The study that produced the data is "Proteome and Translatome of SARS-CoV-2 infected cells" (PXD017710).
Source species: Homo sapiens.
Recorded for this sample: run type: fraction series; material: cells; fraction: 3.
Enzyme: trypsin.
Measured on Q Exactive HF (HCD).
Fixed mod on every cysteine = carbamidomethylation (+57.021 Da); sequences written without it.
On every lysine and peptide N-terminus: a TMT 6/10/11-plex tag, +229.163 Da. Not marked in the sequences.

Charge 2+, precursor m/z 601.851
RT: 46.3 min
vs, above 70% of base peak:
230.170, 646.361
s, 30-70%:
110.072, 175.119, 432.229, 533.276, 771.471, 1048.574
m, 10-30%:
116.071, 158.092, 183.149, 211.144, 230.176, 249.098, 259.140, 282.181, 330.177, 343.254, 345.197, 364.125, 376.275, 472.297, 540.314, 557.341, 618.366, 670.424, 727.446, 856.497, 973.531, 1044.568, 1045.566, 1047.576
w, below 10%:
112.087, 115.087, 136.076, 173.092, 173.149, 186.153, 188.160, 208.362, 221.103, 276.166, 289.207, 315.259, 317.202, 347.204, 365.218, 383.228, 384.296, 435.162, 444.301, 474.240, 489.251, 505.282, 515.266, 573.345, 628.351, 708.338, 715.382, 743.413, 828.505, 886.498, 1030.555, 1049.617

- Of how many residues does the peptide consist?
  The peptide has 9 residues.

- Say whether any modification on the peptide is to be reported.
  No.

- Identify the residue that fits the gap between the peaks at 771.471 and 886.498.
  Taking the difference yields 115.027, in agreement with aspartate (D), residue mass 115.027.

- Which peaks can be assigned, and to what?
  175.119	y1 +R
276.166	y2 +T
347.204	y3 +A
557.341	y5 +PL
670.424	y6 +L
771.471	y7 +T
886.498	y8 +D
317.202	b1 +S
432.229	b2 +D
533.276	b3 +T
646.361	b4 +L
743.413	b5 +P
856.497	b6 +L
158.092	y1-17
259.140	y2-17
330.177	y3-17
540.314	y5-17
515.266	b3-18
628.351	b4-18
289.207	a1
505.282	a3
618.366	a4
828.505	a6
173.092	int. AT
183.149	int. LP-28
211.144	int. LP
282.181	int. PLA
383.228	int. PLAT
112.087	immonium R-17
230.170	cleaved tag

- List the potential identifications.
  1) SDTLPLATR | high, 99%

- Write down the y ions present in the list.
  y1, y2, y3, y5, y6, y7 and y8.

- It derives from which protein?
  Periodic tryptophan protein 2 homolog (PWP2, Q15269), residues 47 to 55.

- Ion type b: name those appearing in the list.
  b1, b2, b3, b4, b5 and b6.